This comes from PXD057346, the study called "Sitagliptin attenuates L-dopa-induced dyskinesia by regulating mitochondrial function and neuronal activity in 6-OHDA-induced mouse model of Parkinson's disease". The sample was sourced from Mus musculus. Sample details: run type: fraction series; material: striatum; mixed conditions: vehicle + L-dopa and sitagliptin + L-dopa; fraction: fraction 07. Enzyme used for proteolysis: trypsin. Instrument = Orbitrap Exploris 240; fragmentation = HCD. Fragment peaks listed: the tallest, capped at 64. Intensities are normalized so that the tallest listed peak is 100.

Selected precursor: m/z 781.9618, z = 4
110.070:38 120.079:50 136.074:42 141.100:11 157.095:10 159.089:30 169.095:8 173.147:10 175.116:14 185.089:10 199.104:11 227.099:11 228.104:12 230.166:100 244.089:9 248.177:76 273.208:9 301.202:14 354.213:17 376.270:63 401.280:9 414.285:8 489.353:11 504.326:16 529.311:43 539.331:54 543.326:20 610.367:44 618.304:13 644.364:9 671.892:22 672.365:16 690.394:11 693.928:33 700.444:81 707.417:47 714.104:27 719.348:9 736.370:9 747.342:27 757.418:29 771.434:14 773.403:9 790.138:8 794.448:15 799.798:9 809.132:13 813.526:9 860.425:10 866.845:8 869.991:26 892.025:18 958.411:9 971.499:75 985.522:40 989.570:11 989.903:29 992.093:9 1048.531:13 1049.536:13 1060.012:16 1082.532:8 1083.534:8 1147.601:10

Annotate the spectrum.
tag ion (230.166), y4 (700.444), y1 (376.270), b3 (529.311), b7 (985.522), y8^2+ (693.928), b5 (757.418), y13^3+ (714.104), b12^2+ (869.991), b8^2+ (671.892), y12^2+ (892.025), y2 (504.326), b1 (301.202), b15^3+ (771.434), b16^3+ (809.132), y5 (813.526), a1 (273.208), b2 (414.285), y15^3+ (790.138)

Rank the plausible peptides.
  [+229.1629]-ALDIDLDK[+229.1629]PLADSEK[+229.1629]LPVQK[+229.1629], probability 99%

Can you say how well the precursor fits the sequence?
From the calculated m/z, 781.9714, an error of -12.3 ppm follows.

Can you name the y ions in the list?
y1, y2, y4, y5, y8, y12, y13 and y15.

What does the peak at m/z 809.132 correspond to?
mz=809.132; ion=b16^3+; description=the first 16 residues (ALDIDLDKPLADSEKL), charge 3+